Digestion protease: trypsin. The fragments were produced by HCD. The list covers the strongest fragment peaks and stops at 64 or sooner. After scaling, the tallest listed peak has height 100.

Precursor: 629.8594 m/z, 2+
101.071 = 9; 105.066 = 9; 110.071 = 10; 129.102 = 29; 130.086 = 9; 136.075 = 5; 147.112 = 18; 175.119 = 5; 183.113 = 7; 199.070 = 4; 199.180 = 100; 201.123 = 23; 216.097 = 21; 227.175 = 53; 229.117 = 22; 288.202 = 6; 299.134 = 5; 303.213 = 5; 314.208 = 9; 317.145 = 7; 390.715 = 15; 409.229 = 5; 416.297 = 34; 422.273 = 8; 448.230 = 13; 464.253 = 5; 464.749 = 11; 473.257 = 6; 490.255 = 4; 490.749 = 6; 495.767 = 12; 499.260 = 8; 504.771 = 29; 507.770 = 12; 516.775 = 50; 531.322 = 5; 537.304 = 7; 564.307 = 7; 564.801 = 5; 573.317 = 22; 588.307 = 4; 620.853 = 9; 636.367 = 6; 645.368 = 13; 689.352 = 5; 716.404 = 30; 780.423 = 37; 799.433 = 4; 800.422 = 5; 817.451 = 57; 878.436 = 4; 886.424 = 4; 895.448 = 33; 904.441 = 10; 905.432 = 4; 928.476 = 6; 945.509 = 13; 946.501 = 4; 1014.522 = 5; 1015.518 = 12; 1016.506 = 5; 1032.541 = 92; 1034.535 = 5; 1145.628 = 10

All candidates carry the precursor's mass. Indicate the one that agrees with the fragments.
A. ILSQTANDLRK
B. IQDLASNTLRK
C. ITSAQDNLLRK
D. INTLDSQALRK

The answer is A.

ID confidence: 0.99
Fragment ions: 147.112 is y1, 303.213 is y2, 416.297 is y3, 531.322 is y4, 645.368 is y5, 716.404 is y6, 817.451 is y7, 409.229 is y7++, 945.509 is y8, 473.257 is y8++, 1032.541 is y9, 516.775 is y9++, 1145.628 is y10, 573.317 is y10++, 227.175 is b2, 314.208 is b3, 129.102 is y1-H2O, 130.086 is y1-NH3, 799.433 is y7-H2O, 800.422 is y7-NH3, 928.476 is y8-NH3, 464.253 is y8-H2O++, 464.749 is y8-NH3++, 1014.522 is y9-H2O, 1015.518 is y9-NH3, 507.770 is y9-H2O++, 564.307 is y10-H2O++, 564.801 is y10-NH3++, 199.180 is a2, 620.853 is precursor-H2O++, 183.113 is internal LS-H2O, 201.123 is internal LS, 216.097 is internal SQ, 229.117 is internal DL, 299.134 is internal SQT-H2O, 317.145 is internal SQT, 499.260 is internal NDLR, 101.071 is Imm-Q